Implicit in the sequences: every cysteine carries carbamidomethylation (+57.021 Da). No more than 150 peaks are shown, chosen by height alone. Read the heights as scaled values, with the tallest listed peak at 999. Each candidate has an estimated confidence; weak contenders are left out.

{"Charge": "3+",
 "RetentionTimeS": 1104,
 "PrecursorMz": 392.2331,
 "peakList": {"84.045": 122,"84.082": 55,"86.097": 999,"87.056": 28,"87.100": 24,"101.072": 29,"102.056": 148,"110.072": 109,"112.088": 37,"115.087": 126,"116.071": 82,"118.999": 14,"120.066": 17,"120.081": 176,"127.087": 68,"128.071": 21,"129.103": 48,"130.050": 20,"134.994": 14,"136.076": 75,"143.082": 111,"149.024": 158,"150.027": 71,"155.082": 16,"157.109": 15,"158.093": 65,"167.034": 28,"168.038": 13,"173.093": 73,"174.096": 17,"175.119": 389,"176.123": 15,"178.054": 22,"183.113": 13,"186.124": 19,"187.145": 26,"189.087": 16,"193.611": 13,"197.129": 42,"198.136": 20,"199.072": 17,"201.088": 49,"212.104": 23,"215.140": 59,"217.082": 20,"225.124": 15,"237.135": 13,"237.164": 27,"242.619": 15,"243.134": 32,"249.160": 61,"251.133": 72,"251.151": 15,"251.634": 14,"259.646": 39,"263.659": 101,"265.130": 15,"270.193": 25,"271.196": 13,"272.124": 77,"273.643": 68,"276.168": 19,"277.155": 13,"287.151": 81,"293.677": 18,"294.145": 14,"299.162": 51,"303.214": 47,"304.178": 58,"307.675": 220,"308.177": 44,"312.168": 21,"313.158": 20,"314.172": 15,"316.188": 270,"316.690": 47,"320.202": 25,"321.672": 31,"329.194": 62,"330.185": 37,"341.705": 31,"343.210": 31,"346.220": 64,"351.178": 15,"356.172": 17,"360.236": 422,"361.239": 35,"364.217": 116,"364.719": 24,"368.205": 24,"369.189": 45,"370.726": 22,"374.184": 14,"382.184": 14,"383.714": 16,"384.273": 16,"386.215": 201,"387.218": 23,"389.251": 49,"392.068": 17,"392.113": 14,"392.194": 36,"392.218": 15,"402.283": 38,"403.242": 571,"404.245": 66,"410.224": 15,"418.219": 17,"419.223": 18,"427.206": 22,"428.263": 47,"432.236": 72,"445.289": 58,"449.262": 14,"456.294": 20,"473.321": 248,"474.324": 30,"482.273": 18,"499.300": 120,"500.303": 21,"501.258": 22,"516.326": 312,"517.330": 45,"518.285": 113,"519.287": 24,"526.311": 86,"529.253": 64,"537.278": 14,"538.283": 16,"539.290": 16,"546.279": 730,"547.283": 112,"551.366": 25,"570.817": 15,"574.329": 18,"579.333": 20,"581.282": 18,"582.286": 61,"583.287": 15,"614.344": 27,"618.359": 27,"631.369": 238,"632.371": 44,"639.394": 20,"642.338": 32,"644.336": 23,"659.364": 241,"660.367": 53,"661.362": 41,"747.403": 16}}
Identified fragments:
m/z 175.119: y1
m/z 346.220: y2
m/z 403.242: y3
m/z 516.326: y4
m/z 343.210: y8^3
m/z 304.178: b2
m/z 432.236: b3
m/z 546.279: b4
m/z 273.643: b4^2
m/z 659.364: b5
m/z 330.185: b5^2
m/z 157.109: y1-18
m/z 158.093: y1-17
m/z 329.194: y2-17
m/z 386.215: y3-17
m/z 193.611: y3-17^2
m/z 499.300: y4-17
m/z 287.151: b2-17
m/z 529.253: b4-17
m/z 265.130: b4-17^2
m/z 642.338: b5-17
m/z 321.672: b5-17^2
m/z 518.285: a4
m/z 631.369: a5
m/z 84.045: imm(Q-17)
m/z 86.097: imm(L/I)
m/z 87.056: imm(N)
m/z 101.072: imm(Q)
m/z 112.088: imm(R-17)
m/z 120.081: imm(F)
m/z 87.100: imm(L/I)+i
m/z 176.123: y1+i
m/z 387.218: y3-17+i
m/z 404.245: y3+i
m/z 500.303: y4-17+i
m/z 517.330: y4+i
m/z 519.287: a4+i
m/z 547.283: b4+i
m/z 632.371: a5+i
m/z 660.367: b5+i
Hits:
- FRQNLLGK[+43.0058]R 90%
PTMs: carbamylation on K8; Monoisotopic mass: 1173.6731 Da; Precursor error: +3.7 ppm; Explained intensity: 52%; Bonds covered: 8 of 8; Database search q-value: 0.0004; Protein match: DNA-directed RNA polymerase subunit beta' (rpoC, A0A0S4KU45); Location: 339-347; Precursor neutral mass: 1173.677 Da

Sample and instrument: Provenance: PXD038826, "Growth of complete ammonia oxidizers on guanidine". Organism(s): Candidatus Nitrospira inopinata. The sample was digested using trypsin. Precursors were fragmented using HCD; instrument: Q Exactive HF.